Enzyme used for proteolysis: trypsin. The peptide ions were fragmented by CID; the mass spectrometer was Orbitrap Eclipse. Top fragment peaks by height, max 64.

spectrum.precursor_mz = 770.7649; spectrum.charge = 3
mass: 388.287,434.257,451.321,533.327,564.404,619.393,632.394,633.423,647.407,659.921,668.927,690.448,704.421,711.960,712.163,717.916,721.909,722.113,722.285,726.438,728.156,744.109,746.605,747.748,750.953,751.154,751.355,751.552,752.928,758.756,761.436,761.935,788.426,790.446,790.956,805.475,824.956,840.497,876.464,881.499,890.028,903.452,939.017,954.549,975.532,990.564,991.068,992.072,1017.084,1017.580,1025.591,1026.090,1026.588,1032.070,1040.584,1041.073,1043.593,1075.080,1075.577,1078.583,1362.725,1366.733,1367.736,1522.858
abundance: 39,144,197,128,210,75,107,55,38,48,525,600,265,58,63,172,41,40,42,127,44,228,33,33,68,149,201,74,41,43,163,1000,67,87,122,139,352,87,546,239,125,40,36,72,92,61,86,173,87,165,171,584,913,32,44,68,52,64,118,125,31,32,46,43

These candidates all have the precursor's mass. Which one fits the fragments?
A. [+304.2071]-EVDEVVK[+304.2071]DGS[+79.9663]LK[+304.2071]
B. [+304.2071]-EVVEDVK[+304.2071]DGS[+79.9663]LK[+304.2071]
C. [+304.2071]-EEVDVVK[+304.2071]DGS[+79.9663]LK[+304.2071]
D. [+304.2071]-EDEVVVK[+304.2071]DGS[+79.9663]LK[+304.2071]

B.

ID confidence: 99%
Assigned peaks:
434.257 → b1
451.321 → y1
533.327 → b2
564.404 → y2
619.393 → y6-H3PO4++
632.394 → b3
633.423 → y3-H3PO4
647.407 → int. DVK[+304.2071]
668.927 → y7-H3PO4++
690.448 → y4-H3PO4
704.421 → b7++
717.916 → y7++
726.438 → y8-H3PO4++
752.928 → b8-H2O++
761.436 → b4
761.935 → b8++
788.426 → y4
790.446 → b9++
790.956 → y9-H3PO4++
805.475 → y5-H3PO4
824.956 → b10-H3PO4++
840.497 → y10-H3PO4++
876.464 → b5
881.499 → b11-H3PO4++
890.028 → y11-H3PO4++
903.452 → y5
939.017 → y11++
975.532 → b6
1522.858 → b8